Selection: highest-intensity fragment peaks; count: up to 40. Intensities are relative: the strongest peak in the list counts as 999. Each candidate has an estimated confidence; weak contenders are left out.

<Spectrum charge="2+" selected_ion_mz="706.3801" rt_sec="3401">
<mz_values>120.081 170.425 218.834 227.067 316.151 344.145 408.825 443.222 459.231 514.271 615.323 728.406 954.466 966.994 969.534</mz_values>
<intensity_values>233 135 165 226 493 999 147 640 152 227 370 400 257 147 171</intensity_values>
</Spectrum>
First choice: [+42.0106]-SDVVLQLTAPNGR (99%)
Calculated mass: 1410.7467 Da | Mass error: -0.7 ppm | Matched intensity: 74% | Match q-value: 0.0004 | Neutral mass: 1410.746 Da
Ion assignments: y5 514.271, y6 615.323, y7 728.406, b3 344.145, b4 443.222, b9 969.534, b2-H2O 227.067, a3 316.151

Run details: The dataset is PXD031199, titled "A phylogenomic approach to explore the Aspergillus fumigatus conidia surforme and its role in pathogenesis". Experimental condition: material: conidial surface peptides (trypsin shaving); medium: potato dextrose agar. Enzymatic digestion was performed using trypsin. Run on Q Exactive HF.